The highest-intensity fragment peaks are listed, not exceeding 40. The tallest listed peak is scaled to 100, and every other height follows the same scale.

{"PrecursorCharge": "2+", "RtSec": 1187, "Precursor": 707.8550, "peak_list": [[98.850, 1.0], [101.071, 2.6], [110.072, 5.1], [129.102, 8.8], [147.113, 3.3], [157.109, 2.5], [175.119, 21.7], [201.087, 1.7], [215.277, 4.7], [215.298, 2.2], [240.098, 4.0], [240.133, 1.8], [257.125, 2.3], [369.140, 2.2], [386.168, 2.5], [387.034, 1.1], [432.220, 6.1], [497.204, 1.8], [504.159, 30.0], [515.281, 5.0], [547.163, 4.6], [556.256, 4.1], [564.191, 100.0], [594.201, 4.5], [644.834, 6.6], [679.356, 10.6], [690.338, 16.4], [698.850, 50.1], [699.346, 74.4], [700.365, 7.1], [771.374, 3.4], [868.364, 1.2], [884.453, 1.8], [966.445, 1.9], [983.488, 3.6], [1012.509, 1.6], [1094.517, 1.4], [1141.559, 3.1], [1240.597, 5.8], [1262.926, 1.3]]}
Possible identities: {"QQEQLRAEQER": "90%"}
Source protein: Scaffold attachment factor B2 (Safb2, Q80YR5)
Protein positions: 757-767
Organism: Mus musculus
Stretches of unproven order: Q4-E8, Q9-E10
Peak labels: parent-NH3^2 699.346; parent-H2O^2 698.850; y1 175.119; y3 432.220; b10 1240.597; y8^2 515.281; b2-NH3 240.098; b8 983.488; y6-NH3 771.374; y9-NH3 1141.559; a1 101.071; b3 386.168; y1-H2O 157.109; b2 257.125; b3-NH3 369.140; b4-NH3 497.204; y7-NH3 884.453; internal-AE 201.087; y8-NH3 1012.509; b9-NH3 1094.517

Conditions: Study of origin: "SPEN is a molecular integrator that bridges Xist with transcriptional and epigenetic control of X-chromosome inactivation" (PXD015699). The sample analysed here came from Mus musculus. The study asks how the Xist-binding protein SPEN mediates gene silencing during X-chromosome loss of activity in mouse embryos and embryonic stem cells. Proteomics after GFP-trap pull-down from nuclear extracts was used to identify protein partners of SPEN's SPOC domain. Sample details: material: nuclear extract; extract: GFP-trap immunoprecipitate. Cleaved with trypsin. The mass spectrometer used was Q Exactive HF-X, with HCD as the fragmentation method.